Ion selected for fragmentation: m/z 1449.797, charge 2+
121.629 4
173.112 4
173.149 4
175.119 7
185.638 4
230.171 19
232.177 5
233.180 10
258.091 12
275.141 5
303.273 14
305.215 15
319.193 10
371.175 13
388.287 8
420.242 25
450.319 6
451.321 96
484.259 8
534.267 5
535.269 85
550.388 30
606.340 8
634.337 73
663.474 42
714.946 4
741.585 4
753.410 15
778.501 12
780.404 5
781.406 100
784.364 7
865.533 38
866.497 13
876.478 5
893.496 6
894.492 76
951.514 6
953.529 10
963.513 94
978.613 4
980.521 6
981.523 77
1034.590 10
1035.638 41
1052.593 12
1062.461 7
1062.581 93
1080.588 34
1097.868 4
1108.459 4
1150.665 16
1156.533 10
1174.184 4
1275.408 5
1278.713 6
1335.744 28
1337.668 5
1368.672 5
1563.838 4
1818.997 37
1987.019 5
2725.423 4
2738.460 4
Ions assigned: 451.32 [y1+ +K(+304.21)]; 550.39 [y2+ +V]; 663.47 [y3+ +L]; 778.50 [y4+ +D]; 865.53 [y5+ +S]; 978.61 [y6+ +I]; 1035.64 [y7+ +G]; 1150.67 [y8+ +N(+0.98)]; 1278.71 [y9+ +Q]; 1335.74 [y10+ +G]; 1819.00 [y14+]; 420.24 [b1+ +(+304.21)-D]; 535.27 [b2+ +D]; 634.34 [b3+ +V]; 781.41 [b4+ +F]; 894.49 [b5+ +L]; 981.52 [b6+ +S]; 1080.59 [b7+ +V]; 1337.67 [b9+ +PC(+57.02)]; 1563.84 [b11+ +IL]; 876.48 [b5-H2O+]; 963.51 [b6-H2O+]; 1062.58 [b7-H2O+]; 606.34 [a3+]; 753.41 [a4+]; 866.50 [a5+]; 953.53 [a6+]; 1052.59 [a7+]; 258.09 [int. PC(+57.02)]; 371.18 [int. PC(+57.02)I]; 484.26 [int. PC(+57.02)IL]; 305.22 [cleaved tag]
Peptide: (+304.21)-DDVFLSVPC(+57.02)ILGQN(+0.98)GISDLVK(+304.21)
Certainty: confident
Lower-ranked matches: nothing close
Formula: C117[13C]14H214N26[15N]4O40S
Calculated monoisotopic mass: 2897.5705 Da
Bond coverage: 18 of 20
Source protein: L-lactate dehydrogenase A chain (LDHA, P00338)
Protein positions: 285-305
Organism: Homo sapiens
Observed mass: 2897.579 Da

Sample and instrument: Sampled organism(s): Homo sapiens. Recorded for this sample: material: cells; health: childhood B cell precursor acute lymphoblastic leukemia; extract: soluble protein after heat treatment; fraction: 55. Proteins were subjected to digestion with trypsin. MS instrument: Q Exactive HF | fragmentation: HCD.